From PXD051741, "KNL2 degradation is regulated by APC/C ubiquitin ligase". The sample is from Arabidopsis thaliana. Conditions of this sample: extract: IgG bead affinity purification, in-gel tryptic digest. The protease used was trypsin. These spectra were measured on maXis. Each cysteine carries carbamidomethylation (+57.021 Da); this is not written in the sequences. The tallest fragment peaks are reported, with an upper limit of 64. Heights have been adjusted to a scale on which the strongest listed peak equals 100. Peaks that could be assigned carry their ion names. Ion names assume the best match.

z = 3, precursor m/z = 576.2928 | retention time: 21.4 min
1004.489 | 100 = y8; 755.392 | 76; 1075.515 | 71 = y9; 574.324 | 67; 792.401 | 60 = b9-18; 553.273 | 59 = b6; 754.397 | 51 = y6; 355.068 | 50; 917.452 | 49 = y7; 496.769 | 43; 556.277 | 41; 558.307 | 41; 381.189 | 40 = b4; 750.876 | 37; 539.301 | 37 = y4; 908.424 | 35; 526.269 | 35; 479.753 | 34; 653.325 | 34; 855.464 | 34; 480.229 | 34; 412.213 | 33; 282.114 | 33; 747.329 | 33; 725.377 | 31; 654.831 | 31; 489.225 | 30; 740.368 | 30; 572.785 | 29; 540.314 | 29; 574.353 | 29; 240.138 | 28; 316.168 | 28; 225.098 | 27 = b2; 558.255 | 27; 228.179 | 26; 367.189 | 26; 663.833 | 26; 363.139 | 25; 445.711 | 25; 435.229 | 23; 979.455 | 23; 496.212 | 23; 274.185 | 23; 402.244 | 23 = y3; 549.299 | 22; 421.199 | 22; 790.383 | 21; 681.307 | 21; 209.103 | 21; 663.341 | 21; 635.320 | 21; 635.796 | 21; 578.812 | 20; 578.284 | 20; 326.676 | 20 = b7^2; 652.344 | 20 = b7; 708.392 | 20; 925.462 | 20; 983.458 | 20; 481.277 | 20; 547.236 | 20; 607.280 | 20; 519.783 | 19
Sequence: SHGVATVASYSQHLNR
Reliability: secure
Mods: none; Chemical formula: C73H115N25O24; Precursor neutral mass: 1725.857 Da